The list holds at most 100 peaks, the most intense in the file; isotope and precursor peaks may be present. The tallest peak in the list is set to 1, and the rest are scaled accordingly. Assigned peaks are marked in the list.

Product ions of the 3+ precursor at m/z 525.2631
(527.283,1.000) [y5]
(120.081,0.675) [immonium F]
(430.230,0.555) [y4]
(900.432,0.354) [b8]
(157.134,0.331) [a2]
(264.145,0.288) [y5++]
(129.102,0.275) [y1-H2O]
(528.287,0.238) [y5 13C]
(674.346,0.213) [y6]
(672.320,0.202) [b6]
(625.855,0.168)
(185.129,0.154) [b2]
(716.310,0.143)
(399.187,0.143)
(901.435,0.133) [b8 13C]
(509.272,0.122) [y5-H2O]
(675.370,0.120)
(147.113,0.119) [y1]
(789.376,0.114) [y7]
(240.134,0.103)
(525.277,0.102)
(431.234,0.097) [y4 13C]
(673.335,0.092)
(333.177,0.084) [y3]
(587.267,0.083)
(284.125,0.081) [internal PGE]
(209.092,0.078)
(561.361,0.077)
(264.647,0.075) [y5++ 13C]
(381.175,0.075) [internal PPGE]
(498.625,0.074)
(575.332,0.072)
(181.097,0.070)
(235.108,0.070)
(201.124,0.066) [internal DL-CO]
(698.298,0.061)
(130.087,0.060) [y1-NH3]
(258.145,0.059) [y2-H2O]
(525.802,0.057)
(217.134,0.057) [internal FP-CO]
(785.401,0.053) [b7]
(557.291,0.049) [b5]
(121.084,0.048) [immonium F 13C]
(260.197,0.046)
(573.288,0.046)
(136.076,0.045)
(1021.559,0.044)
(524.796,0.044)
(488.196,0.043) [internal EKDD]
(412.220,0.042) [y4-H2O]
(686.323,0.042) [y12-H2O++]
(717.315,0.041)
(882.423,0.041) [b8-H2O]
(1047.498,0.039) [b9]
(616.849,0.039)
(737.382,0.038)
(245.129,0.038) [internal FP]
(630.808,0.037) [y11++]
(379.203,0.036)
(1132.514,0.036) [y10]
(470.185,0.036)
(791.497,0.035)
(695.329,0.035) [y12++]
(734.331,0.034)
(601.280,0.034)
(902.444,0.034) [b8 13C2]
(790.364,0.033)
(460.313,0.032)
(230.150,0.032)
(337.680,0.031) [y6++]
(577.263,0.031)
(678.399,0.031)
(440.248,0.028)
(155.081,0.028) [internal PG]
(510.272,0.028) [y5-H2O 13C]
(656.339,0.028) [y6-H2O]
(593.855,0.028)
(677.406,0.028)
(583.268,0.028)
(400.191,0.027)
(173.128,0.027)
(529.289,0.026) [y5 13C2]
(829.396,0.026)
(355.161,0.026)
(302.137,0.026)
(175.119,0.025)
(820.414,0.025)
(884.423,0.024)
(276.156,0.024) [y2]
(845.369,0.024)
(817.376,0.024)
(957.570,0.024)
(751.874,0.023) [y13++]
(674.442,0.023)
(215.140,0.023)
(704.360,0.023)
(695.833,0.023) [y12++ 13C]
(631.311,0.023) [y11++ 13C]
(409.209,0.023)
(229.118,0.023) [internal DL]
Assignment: ALEKDDLDFPPGEK
Estimated probability: 99%
Could also be: none in contention
Modifications: none | Calculated mass: 1572.7672 Da | Precursor mass error: +0.2 ppm | Intensity explained: 70% | Neutral mass: 1572.767 Da | Residues whose order the peaks leave open: none

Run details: Acquired with HCD fragmentation. Origin: chemical peptide synthesis.